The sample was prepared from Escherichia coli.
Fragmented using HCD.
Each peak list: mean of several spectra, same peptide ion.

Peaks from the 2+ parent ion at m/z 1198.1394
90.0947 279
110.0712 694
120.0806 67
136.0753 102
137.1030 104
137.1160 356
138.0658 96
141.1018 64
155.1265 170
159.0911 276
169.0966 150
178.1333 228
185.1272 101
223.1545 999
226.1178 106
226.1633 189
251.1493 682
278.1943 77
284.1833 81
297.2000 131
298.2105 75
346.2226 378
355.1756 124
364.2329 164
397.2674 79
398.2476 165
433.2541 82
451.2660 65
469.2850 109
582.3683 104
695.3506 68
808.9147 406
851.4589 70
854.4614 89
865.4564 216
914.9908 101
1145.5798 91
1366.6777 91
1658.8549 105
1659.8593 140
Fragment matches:
  251.1493 b2
  364.2329 b3
  451.2660 b4
  346.2226 b3-H2O
  433.2541 b4-H2O
  223.1545 a2
  110.0712 H immonium
Proposed peptide: HIISINDLSR[Deamidated]DDLN[Deamidated]LVLATAAK[Deamidated]
Probability correct: 0.30
Not ruled out: HIISIN[Deamidated]DLSR[Deamidated]DDLNLVLATAAK[Deamidated], probability 0.20; HIISIN[Deamidated]DLSRDDLN[Deamidated]LVLATAAK[Deamidated], probability 0.05; something else, probability 0.45
The fragments leave the site open.